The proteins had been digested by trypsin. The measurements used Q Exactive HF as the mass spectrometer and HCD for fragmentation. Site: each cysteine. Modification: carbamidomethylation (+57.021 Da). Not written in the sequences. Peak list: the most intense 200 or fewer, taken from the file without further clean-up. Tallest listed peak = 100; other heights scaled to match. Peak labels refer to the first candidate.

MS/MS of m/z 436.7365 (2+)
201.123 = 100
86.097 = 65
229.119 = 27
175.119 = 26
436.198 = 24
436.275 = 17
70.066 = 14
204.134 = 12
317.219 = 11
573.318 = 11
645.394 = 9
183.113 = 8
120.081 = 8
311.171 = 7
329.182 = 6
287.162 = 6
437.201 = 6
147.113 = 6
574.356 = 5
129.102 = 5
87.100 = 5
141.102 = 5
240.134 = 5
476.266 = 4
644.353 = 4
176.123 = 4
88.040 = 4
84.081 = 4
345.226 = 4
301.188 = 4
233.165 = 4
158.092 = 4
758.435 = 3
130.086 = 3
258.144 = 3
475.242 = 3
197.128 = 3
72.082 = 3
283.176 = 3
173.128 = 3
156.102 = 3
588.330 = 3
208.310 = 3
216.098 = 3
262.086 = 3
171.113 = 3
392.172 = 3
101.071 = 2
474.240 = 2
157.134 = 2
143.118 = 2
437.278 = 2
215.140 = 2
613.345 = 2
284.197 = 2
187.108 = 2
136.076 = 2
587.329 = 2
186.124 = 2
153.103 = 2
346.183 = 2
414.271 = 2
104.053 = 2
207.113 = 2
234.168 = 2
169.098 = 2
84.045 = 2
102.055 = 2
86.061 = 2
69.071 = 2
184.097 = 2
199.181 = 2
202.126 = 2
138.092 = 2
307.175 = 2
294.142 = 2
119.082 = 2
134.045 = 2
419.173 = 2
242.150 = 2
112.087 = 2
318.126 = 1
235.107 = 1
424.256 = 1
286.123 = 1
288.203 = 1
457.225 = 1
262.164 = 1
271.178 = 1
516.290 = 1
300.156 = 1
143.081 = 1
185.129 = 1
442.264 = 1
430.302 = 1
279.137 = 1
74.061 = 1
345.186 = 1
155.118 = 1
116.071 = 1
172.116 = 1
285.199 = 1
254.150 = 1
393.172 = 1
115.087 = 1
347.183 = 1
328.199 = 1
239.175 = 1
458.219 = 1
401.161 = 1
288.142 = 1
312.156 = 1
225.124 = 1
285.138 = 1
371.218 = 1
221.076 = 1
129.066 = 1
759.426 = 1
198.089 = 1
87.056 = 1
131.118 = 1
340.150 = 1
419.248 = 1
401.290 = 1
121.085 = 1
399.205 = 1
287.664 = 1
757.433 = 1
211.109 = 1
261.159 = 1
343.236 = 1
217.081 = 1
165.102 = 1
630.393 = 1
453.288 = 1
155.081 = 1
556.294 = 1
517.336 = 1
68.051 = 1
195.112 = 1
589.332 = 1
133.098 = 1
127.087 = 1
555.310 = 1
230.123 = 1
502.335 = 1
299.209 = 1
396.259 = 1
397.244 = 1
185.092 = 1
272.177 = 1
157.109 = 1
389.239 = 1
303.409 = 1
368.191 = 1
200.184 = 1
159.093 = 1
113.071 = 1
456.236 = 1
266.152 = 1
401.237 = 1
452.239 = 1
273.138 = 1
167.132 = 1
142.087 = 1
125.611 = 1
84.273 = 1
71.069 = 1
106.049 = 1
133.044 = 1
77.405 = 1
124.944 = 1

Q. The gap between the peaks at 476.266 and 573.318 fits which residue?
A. That is a gap of 97.052, so it matches proline (P) (residue mass 97.053).

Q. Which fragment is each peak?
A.
  70.066 immonium P
  71.069 immonium P iso1
  86.097 immonium L/I
  87.100 immonium L/I iso1
  88.040 a1
  104.053 immonium M
  112.087 immonium R-NH3
  141.102 int. AP-CO
  143.118 int. GI-CO
  157.109 y1-H2O
  157.134 int. LA-CO
  158.092 y1-NH3
  169.098 int. AP
  171.113 int. GI
  172.116 int. GI iso1
  175.119 y1
  176.123 y1 iso1
  185.129 int. LA
  201.123 a2
  202.126 a2 iso1
  211.109 b2-H2O
  229.119 b2
  230.123 b2 iso1
  271.178 y2-NH3
  286.123 int. PMG
  287.162 y5++
  287.664 y5++ iso1
  288.203 y2
  300.156 b3
  328.199 y3-NH3
  345.226 y3
  399.205 int. PMGI
  476.266 y4
  556.294 y5-NH3
  573.318 y5
  644.353 y6
  757.433 y7

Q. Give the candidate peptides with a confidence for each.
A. DLAPMGIR (99%)

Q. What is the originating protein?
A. Ketoreductase domain-containing protein (HSD17B10, A0ABI7W894), residues 185 to 192.